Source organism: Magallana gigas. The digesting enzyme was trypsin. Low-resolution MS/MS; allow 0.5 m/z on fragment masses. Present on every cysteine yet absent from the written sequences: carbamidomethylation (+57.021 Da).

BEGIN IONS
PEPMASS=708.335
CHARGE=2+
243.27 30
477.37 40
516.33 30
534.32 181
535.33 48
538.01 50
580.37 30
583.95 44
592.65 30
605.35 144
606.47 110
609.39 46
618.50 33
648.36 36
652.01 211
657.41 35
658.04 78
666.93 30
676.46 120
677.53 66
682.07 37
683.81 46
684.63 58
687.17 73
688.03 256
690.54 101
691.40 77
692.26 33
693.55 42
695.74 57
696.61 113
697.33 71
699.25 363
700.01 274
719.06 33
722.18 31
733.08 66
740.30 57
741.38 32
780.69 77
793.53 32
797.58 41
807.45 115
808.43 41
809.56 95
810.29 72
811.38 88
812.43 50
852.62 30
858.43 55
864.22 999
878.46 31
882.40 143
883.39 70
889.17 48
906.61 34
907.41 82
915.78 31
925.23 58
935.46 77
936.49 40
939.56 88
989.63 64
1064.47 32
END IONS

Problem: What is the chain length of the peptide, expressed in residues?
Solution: 15 residues.

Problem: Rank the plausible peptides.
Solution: GFFEGAMAAGTAGTK
Certainty: firm, 99%

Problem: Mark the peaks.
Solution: y5 (477.37); y6 (534.32); y7 (605.35); y8 (676.46); y9 (807.45); y10 (878.46); y11 (935.46); y12 (1064.47); b6 (609.39); b7 (740.30); b8 (811.38); b9 (882.40); b10 (939.56); y6-H2O (516.33); p-H2O^2 (699.25); y6 13C (535.33); y8 13C (677.53); b7 13C (741.38); y9 13C (808.43); b8 13C (812.43); b9 13C (883.39); y11 13C (936.49)

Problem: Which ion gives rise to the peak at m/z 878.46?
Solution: Peak at m/z 878.46, assigned y10: the last 10 residues (AMAAGTAGTK), charge 1+.